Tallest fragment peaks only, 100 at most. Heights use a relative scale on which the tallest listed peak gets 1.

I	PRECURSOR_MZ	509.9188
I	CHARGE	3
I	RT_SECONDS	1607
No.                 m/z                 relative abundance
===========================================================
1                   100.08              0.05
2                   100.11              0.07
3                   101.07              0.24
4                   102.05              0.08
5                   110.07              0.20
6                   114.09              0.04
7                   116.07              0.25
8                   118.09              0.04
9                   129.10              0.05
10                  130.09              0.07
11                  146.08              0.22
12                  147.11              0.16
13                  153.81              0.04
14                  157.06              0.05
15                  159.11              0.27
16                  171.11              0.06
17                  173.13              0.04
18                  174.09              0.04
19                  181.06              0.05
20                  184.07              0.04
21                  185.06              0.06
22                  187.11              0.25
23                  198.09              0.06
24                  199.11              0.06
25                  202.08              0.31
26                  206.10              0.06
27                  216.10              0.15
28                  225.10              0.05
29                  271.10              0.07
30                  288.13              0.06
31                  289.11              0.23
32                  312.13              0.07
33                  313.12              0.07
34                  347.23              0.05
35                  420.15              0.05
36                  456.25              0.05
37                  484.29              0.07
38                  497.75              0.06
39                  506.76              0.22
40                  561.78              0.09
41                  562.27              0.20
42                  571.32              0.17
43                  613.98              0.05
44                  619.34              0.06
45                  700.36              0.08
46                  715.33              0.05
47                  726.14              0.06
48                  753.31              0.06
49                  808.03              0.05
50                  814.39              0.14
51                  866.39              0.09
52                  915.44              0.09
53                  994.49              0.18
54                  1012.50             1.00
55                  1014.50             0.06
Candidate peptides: {"VSNSQPTNESHSIK": "secure, 99%"}
Mods: none | Formula: C62H102N20O25 | Calculated mass: 1526.7325 Da | Error: +1.4 ppm | Bonds covered: 8 of 13 | Protein: Equilibrative nucleoside transporter 1 (SLC29A1, Q99808) | Location: 270-283 | Species: Homo sapiens
Peak assignments:
m/z 1012.50: y9
m/z 202.08: int(SN)
m/z 159.11: a2
m/z 187.11: b2
m/z 101.07: Imm-Q
m/z 289.11: int(SNS)
m/z 506.76: y9++
m/z 110.07: Imm-H
m/z 562.27: y10-NH3++
m/z 994.49: y9-H2O
m/z 571.32: y5
m/z 147.11: y1
m/z 216.10: int(SQ)
m/z 915.44: y8
m/z 561.78: y10-H2O++
m/z 102.05: Imm-E
m/z 700.36: y6
m/z 271.10: int(SNS-H2O)
m/z 484.29: y4
m/z 312.13: int(SHS)
m/z 130.09: y1-NH3
m/z 171.11: int(PT-CO)
m/z 497.75: y9-H2O++
m/z 199.11: int(PT)
m/z 198.09: int(SQ-H2O)
m/z 129.10: y1-H2O
m/z 347.23: y3
m/z 225.10: int(SH)
m/z 184.07: int(SN-H2O)
m/z 174.09: int(SN-CO)

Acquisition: Material from Homo sapiens was analysed. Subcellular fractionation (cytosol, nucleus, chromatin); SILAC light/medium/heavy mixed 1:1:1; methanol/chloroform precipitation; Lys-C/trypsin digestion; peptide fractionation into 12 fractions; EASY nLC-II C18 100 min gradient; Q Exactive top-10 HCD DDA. Sample details: material: cultured cells; method: SILAC triplex (light, medium, heavy), Q Exactive HCD DDA; mixed cell types: embryonic stem cells, embryonic stem cell-derived MSC, bone marrow-derived MSC; extract: cytosolic protein fraction; fraction: 8. The method of fragmentation was HCD.